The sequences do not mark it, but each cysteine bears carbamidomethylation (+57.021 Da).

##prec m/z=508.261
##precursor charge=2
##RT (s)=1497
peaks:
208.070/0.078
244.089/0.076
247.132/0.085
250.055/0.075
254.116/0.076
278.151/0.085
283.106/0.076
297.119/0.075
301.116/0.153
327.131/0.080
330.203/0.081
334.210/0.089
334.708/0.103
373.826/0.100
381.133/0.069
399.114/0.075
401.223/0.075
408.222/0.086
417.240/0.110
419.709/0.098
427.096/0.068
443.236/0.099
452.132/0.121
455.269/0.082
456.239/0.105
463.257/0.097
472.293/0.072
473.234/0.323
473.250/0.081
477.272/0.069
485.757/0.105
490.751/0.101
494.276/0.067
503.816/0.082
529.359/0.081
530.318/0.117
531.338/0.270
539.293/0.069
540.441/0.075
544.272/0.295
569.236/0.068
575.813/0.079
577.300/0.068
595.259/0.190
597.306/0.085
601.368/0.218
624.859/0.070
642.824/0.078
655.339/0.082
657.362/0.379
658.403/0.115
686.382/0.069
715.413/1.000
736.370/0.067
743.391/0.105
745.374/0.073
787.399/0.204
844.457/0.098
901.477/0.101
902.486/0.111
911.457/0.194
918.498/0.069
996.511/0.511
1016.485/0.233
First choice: NGEGGALELR, 0.99
Modified residues: none
Formula: C41H70N14O16
Monoisotopic mass: 1014.5094 Da
Backbone bonds with an ion: 4 of 9
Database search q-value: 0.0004
From protein: Conserved hypothetical cytosolic protein (CCNA_00380, A0A0H3C5R2)
Residues: 78-87
Taxon: Caulobacter vibrioides
Observed mass: 1014.507 Da
Residues whose order the peaks leave open: A6-R10
Explained peaks: b3-H2O = 283.106; b3 = 301.116; y5 = 601.368; y7 = 715.413; y8 = 844.457; y9 = 901.477; y9 13C = 902.486

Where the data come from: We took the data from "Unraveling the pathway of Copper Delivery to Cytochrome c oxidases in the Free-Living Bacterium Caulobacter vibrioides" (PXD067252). Material from Caulobacter vibrioides NA1000 was analysed. Sample details: strain: NA1000; material: whole cells. The proteins underwent trypsin digestion. The instrument was timsTOF Pro.